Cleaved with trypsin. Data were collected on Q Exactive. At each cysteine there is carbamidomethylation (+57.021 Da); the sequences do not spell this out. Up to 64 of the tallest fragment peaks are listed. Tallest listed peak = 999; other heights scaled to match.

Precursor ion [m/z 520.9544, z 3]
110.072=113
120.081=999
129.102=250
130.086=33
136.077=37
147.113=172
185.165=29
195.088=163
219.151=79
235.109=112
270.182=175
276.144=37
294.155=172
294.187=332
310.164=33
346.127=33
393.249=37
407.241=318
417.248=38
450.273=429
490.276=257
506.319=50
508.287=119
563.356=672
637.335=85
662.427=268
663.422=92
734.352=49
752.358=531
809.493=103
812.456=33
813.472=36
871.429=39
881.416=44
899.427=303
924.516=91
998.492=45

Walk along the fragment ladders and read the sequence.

Precursor (3+) at m/z 520.9544: neutral mass 1559.841 Da.

The y ions, taken from the C-terminus, build up from water plus a proton (19.018):
y1 147.113: +128.095 = K
y2 294.187: +147.074 = F
y3 393.249: +99.062 = V
y4 450.273: +57.024 = G
y5 563.356: +113.083 = L/I
y6 662.427: +99.071 = V
y7 809.493: +147.066 = F
y8 924.516: +115.023 = D
Mass difference, last y ion to MH+: 636.33 = a gap (residues unknown)

b-ion series, N-terminus onward, starting at 1.007 (a proton):
b2 195.088: +194.081 = tentatively G + H, order unknown
b3 294.155: +99.067 = V
b4 407.241: +113.086 = L/I
b5 508.287: +101.046 = T
b6 637.335: +129.048 = E
b7 752.358: +115.023 = D
b8 899.427: +147.069 = F
b9 998.492: +99.065 = V

So far the sequence reads <194.081>VLTEDFVLGVFK, with masses in place of the unread parts. Each L may be isoleucine.

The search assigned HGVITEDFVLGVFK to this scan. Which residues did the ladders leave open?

HG accounts for the 194.081 gap (calc. 194.080).
Its calculated mass is 1559.835 Da, and the precursor gives 1559.841.

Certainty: secure
Fragment ions: 110.07 is imm(H) | 120.08 is imm(F) | 129.10 is y1-18 | 130.09 is y1-17 | 147.11 is y1 | 195.09 is b2 | 270.18 is internal GVI | 276.14 is b3-18 | 294.16 is b3 | 294.19 is y2 | 310.16 is b6-18^2 | 346.13 is internal TED | 393.25 is y3 | 407.24 is b4 | 417.25 is internal FVLG | 450.27 is y4 | 490.28 is b5-18 | 508.29 is b5 | 563.36 is y5 | 637.34 is b6 | 662.43 is y6 | 734.35 is b7-18 | 752.36 is b7 | 809.49 is y7 | 871.43 is a8 | 881.42 is b8-18 | 899.43 is b8 | 924.52 is y8 | 998.49 is b9